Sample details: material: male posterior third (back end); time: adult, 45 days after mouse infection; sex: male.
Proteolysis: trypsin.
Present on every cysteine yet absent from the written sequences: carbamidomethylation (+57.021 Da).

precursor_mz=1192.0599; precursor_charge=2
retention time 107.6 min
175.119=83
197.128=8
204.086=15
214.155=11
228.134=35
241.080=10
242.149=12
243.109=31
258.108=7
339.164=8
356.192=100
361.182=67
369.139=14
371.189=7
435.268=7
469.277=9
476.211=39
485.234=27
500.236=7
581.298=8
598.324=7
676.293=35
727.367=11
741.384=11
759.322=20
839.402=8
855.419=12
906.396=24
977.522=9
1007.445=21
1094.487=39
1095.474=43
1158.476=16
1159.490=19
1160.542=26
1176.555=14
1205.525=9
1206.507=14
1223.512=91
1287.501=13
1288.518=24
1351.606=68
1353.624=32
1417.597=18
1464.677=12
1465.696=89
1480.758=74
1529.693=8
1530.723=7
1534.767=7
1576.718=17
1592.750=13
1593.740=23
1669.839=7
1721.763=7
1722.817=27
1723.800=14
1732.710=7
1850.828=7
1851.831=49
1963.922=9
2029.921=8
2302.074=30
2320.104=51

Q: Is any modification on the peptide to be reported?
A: Yes, specifically oxidation on M14.

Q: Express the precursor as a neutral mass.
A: Taking the proton mass 1.00728 off the m/z and then multiplying by 2 gives 2382.105 Da.

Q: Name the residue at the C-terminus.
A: R, that is, arginine.

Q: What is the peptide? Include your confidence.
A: INQLEEQLKESTFM[Oxidation]AEDADR (very strong)

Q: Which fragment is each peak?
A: 356.192 -> b3, 1223.512 -> y11-64, 175.119 -> y1, 1351.606 -> y12-64, 361.182 -> y3, 476.211 -> y4, 676.293 -> y6, 228.134 -> b2, 485.234 -> int. NQLE, 906.396 -> y8-64, 1593.740 -> y14-64 isotope, 1007.445 -> y9-64, 759.322 -> y7-64, 1158.476 -> y10, 1287.501 -> y11, 1592.750 -> y14-64, 855.419 -> b7, 727.367 -> b6, 469.277 -> b4, 1963.922 -> y17-64, 581.298 -> b5-17, 339.164 -> b3-17, 598.324 -> b5, 1850.828 -> y16-64, 500.236 -> int. QLEE